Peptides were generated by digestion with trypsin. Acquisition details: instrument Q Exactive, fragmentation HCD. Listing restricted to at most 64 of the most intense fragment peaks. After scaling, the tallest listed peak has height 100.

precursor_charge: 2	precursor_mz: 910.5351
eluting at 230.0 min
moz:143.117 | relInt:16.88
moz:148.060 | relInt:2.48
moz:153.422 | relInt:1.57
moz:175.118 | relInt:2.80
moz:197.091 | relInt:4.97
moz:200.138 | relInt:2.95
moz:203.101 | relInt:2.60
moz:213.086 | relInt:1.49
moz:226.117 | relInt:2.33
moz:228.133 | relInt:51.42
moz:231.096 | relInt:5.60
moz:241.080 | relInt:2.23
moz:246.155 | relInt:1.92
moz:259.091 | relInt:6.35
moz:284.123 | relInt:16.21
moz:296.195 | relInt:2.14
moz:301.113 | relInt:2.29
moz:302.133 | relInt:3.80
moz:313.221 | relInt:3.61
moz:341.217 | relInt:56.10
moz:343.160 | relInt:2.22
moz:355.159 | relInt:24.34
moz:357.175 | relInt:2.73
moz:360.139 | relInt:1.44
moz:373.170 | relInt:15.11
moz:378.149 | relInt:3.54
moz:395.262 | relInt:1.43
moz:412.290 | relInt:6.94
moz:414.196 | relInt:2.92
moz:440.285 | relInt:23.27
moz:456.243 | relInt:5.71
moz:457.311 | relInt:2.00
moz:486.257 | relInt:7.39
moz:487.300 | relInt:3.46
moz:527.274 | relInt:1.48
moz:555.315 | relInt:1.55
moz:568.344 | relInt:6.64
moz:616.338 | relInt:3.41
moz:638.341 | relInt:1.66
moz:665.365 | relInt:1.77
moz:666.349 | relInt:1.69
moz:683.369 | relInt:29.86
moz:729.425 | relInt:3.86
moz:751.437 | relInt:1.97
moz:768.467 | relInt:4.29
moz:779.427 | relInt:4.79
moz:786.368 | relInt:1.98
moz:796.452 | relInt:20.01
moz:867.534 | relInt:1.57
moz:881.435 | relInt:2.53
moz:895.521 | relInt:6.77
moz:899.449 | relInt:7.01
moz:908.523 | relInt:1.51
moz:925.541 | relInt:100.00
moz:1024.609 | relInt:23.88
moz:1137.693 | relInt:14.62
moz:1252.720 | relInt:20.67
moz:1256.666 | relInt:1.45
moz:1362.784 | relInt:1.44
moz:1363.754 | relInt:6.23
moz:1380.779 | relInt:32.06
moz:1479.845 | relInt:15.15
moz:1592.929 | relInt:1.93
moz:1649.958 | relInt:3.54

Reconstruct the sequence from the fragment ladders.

A precursor at m/z 910.5351 with charge 2+ means a neutral mass of 1819.056 Da.

y ladder from the C-terminus, baseline water + proton = 19.018:
y1 175.118: +156.100 = R
y2 246.155: +71.037 = A
y4 487.300: +241.145 = tentatively L/I + Q, order unknown
y5 616.338: +129.038 = E
y6 729.425: +113.087 = L/I
y8 925.541: +196.116 = tentatively P + V, order unknown
y9 1024.609: +99.068 = V
y10 1137.693: +113.084 = L/I
y11 1252.720: +115.027 = D
y12 1380.779: +128.059 = Q
y13 1479.845: +99.066 = V
y14 1592.929: +113.084 = L/I
y15 1649.958: +57.029 = G
Step from the final y ion to the whole peptide (MH+): 170.10 = L/I with the terminal +57.02

We read the b series from the N-terminus, starting from a proton (1.007):
b2 228.133: +227.126 = tentatively A + R, or L/I + N, or Q + V, order unknown
b3 341.217: +113.084 = L/I
b4 440.285: +99.068 = V
b5 568.344: +128.059 = Q
b6 683.369: +115.025 = D
b7 796.452: +113.083 = L/I
b8 895.521: +99.069 = V

That gives [Carbamidomethyl]-LGLVQDLV[196.116]LE[241.145]AR; these steps do not settle the rest. Each L may be isoleucine.

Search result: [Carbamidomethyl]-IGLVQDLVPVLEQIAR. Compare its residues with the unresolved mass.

PV weighs 196.121, for the gap of 196.116.
QI weighs 241.143, for the gap of 241.145.
The whole peptide comes to 1819.057 Da, against 1819.056 measured.

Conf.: high
Ion assignments:
143.117,a1+
175.118,y1+
200.138,a2+
228.133,b2+
246.155,y2+
296.195,internal VPV
313.221,a3+
341.217,b3+
343.160,internal VQD
357.175,internal QDL
412.290,a4+
440.285,b4+
456.243,internal LVQD
487.300,y4+
568.344,b5+
616.338,y5+
666.349,b6-NH3+
683.369,b6+
729.425,y6+
779.427,b7-NH3+
796.452,b7+
895.521,b8+
908.523,y8-NH3+
925.541,y8+
1024.609,y9+
1137.693,y10+
1252.720,y11+
1363.754,y12-NH3+
1380.779,y12+
1479.845,y13+
1592.929,y14+
1649.958,y15+